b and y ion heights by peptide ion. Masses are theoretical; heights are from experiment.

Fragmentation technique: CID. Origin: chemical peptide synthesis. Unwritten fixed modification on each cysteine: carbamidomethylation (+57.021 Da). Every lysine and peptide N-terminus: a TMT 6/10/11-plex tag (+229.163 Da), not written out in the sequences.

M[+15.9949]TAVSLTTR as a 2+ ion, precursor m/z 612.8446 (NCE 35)
175.119  108 = y1 / 276.167  61 = y2 / 377.214  338 = y3 / 478.253  108 = b2 / 490.298  123 = y4 /
549.290  200 = b3 / 577.330  261 = y5 / 648.359  292 = b4 / 676.399  230 = y6 / 735.391  200 = b5 /
747.436  968 = y7 / 848.484  999 = y8 / 949.523  215 = b7 / 1050.570  123 = b8

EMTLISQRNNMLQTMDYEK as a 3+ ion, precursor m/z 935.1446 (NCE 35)
359.213  80 = b1 / 376.276  270 = y1 / 490.253  70 = b2 / 505.318  100 = y2 / 508.252  10 = y6^2 /
572.281  20 = y7^2 / 591.301  100 = b3 / 594.834  20 = b8^2 / 628.823  30 = y8^2 / 651.856  60 = b9^2 /
668.382  609 = y3 / 694.344  30 = y9^2 / 704.385  190 = b4 / 708.877  80 = b10^2 / 751.365  50 = y10^2 /
774.397  170 = b11^2 / 783.409  190 = y4 / 808.387  30 = y11^2 / 817.469  270 = b5 / 830.939  160 = b12^2 /
886.437  130 = y12^2 / 894.969  430 = b13^2 / 904.501  190 = b6 / 914.449  539 = y5 / 945.492  90 = b14^2 /
950.466  50 = y13^2 / 993.982  100 = y14^2 / 1011.013  100 = b15^2 / 1015.497  220 = y6 / 1032.560  50 = b7 /
1050.524  130 = y15^2 / 1068.526  999 = b16^2 / 1107.066  100 = y16^2 / 1143.555  80 = y7 / 1150.058  60 = b17^2 /
1157.590  170 = y17^2 / 1188.661  30 = b8 / 1214.579  240 = b18^2 / 1223.110  240 = y18^2 / 1256.639  80 = y8 /
1302.704  40 = b9 / 1387.680  20 = y9 / 1416.747  10 = b10 / 1501.723  20 = y10 / 1547.787  20 = b11 /
1615.766  30 = y11 / 1660.871  20 = b12

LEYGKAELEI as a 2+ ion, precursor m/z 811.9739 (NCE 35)
343.254  140 = b1 / 472.297  180 = b2 / 525.323  140 = b5^2 / 560.842  130 = b6^2 / 625.363  999 = b7^2 /
635.360  70 = b3 / 681.905  619 = b8^2 / 692.382  30 = b4 / 746.427  759 = b9^2 / 931.566  30 = y6 /
988.588  110 = y7 / 1049.640  20 = b5 / 1120.677  10 = b6 / 1151.651  180 = y8 / 1249.719  20 = b7 /
1280.694  120 = y9

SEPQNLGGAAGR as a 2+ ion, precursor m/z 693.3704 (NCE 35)
303.178  10 = y3 / 317.202  120 = b1 / 374.215  10 = y4 / 431.236  30 = y5 / 446.245  500 = b2 /
470.752  40 = y10^2 / 488.258  100 = y6 / 543.298  20 = b3 / 601.342  50 = y7 / 671.356  200 = b4 /
715.385  60 = y8 / 785.399  130 = b5 / 843.443  20 = y9 / 898.483  130 = b6 / 940.496  999 = y10 /
955.505  50 = b7 / 1012.526  50 = b8 / 1069.538  100 = y11 / 1083.563  80 = b9 / 1154.600  60 = b10 /
1211.622  80 = b11

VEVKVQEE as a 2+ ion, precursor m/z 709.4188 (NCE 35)
329.239  130 = b1 / 431.248  10 = y5^2 / 458.281  589 = b2 / 507.342  250 = b5^2 / 545.303  30 = y7^2 /
557.350  260 = b3 / 571.371  699 = b6^2 / 635.892  999 = b7^2 / 861.488  170 = y5 / 914.608  70 = b4 /
960.556  220 = y6 / 1013.676  60 = b5 / 1089.599  250 = y7 / 1141.734  10 = b6

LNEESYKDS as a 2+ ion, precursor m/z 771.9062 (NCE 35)
343.254  40 = b1 / 457.297  50 = b2 / 479.240  20 = y6^2 / 578.335  80 = y3 / 586.340  60 = b3 /
661.871  100 = b7^2 / 715.382  80 = b4 / 719.385  999 = b8^2 / 741.398  70 = y4 / 802.414  20 = b5 /
828.430  90 = y5 / 957.473  60 = y6 / 965.478  20 = b6 / 1086.515  30 = y7 / 1200.558  80 = y8

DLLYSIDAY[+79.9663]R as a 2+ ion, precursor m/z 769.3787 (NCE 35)
345.197  340 = b1 / 359.152  10 = y5^2 / 402.668  20 = y6^2 / 418.149  40 = y2 / 458.281  290 = b2 /
489.186  869 = y3 / 571.365  490 = b3 / 604.213  150 = y4 / 717.297  90 = y5 / 734.429  380 = b4 /
804.329  310 = y6 / 821.461  170 = b5 / 934.545  120 = b6 / 967.392  420 = y7 / 1049.572  999 = b7 /
1080.476  200 = y8 / 1120.609  100 = b8 / 1193.560  250 = y9 / 1363.638  80 = b9

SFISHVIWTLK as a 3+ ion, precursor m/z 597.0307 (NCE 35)
376.276  310 = y1 / 388.747  20 = y4^2 / 401.226  370 = b5^2 / 445.289  20 = y5^2 / 450.761  999 = b6^2 /
464.271  20 = b2 / 489.360  250 = y2 / 507.303  749 = b7^2 / 563.353  60 = y7^2 / 577.355  280 = b3 /
590.407  310 = y3 / 600.342  30 = b8^2 / 650.866  220 = b9^2 / 664.387  60 = b4 / 707.408  50 = b10^2 /
776.487  460 = y4 / 801.446  80 = b5 / 889.571  270 = y5 / 900.514  30 = b6 / 988.639  20 = y6 /
1013.598  10 = b7

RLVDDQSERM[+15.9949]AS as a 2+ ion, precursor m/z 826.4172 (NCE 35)
386.271  40 = b1 / 480.223  40 = y4 / 598.424  50 = b3 / 664.860  140 = b9^2 / 696.298  90 = y6 /
713.451  999 = b4 / 738.377  50 = b10^2 / 773.896  140 = b11^2 / 828.478  110 = b5 / 939.384  490 = y8 /
1054.411  20 = y9 / 1153.479  10 = y10 / 1172.611  90 = b8 / 1266.563  20 = y11

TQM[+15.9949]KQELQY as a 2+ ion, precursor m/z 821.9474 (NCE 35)
310.140  10 = y2 / 331.218  70 = b1 / 423.224  20 = y3 / 459.276  80 = b2 / 482.289  20 = b4^2 /
546.318  90 = b5^2 / 552.266  10 = y4 / 606.312  30 = b3 / 610.839  589 = b6^2 / 667.381  559 = b7^2 /
680.325  20 = y5 / 731.410  999 = b8^2 / 963.570  30 = b4 / 1037.583  80 = y6 / 1091.628  20 = b5 /
1184.618  30 = y7 / 1220.671  30 = b6 / 1312.677  40 = y8 / 1333.755  60 = b7

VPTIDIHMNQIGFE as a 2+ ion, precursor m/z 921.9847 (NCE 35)
329.239  190 = b1 / 465.234  40 = y4 / 503.300  140 = b7^2 / 527.339  20 = b3 / 568.820  120 = b8^2 /
593.293  30 = y5 / 602.277  30 = y10^2 / 625.842  180 = b9^2 / 640.423  30 = b4 / 658.819  10 = y11^2 /
689.871  999 = b10^2 / 707.336  60 = y6 / 709.343  20 = y12^2 / 746.413  939 = b11^2 / 755.450  669 = b5 /
757.869  80 = y13^2 / 774.924  729 = b12^2 / 838.376  80 = y7 / 848.458  749 = b13^2 / 868.534  350 = b6 /
975.435  130 = y8 / 1005.593  190 = b7 / 1088.519  300 = y9 / 1136.634  190 = b8 / 1203.546  40 = y10 /
1250.677  60 = b9 / 1316.630  10 = y11 / 1378.735  50 = b10 / 1514.731  190 = y13